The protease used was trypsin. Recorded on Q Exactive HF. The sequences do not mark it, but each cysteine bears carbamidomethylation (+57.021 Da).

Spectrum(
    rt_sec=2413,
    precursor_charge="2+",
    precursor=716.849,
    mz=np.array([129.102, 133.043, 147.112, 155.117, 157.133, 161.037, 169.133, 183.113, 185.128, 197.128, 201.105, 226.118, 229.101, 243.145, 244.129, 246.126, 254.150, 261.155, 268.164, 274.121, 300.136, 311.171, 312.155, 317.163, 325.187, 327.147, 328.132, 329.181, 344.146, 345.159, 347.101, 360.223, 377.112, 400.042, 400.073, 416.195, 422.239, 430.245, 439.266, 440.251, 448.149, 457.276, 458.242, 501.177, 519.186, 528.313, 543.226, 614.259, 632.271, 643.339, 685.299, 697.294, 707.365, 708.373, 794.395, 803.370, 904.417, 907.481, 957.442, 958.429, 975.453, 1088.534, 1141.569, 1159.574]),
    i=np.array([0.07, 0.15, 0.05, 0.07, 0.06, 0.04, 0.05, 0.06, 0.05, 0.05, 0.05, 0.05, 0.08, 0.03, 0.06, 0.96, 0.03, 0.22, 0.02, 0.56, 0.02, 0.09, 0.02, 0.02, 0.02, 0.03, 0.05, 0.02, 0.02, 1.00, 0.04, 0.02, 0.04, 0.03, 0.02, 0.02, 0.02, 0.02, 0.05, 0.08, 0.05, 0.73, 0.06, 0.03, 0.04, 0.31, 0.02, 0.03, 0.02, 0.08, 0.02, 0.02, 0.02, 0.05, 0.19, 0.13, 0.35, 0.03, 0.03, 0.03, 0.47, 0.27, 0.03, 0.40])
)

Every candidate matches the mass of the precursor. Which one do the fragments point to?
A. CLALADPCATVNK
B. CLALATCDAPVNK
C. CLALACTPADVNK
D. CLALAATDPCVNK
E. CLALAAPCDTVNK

B. The matched b and y ions number 10 for A, 14 for B, 12 for C, 10 for D and 10 for E.

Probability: 0.99
Annotated peaks:
m/z 129.102: y1-18
m/z 133.043: a1
m/z 147.112: y1
m/z 157.133: int LA-28
m/z 169.133: int PV-28
m/z 185.128: int LA
m/z 197.128: int PV
m/z 243.145: y2-18
m/z 244.129: y2-17
m/z 246.126: a2
m/z 261.155: y2
m/z 268.164: int APV
m/z 274.121: b2
m/z 311.171: int PVN
m/z 317.163: a3
m/z 327.147: b3-18
m/z 345.159: b3
m/z 347.101: int CDA
m/z 360.223: y3
m/z 377.112: int TCD
m/z 430.245: a4
m/z 439.266: y4-18
m/z 440.251: y4-17
m/z 448.149: int ATCD
m/z 457.276: y4
m/z 458.242: b4
m/z 528.313: y5
m/z 643.339: y6
m/z 803.370: y7
m/z 904.417: y8
m/z 957.442: y9-18
m/z 975.453: y9
m/z 1088.534: y10
m/z 1141.569: y11-18
m/z 1159.574: y11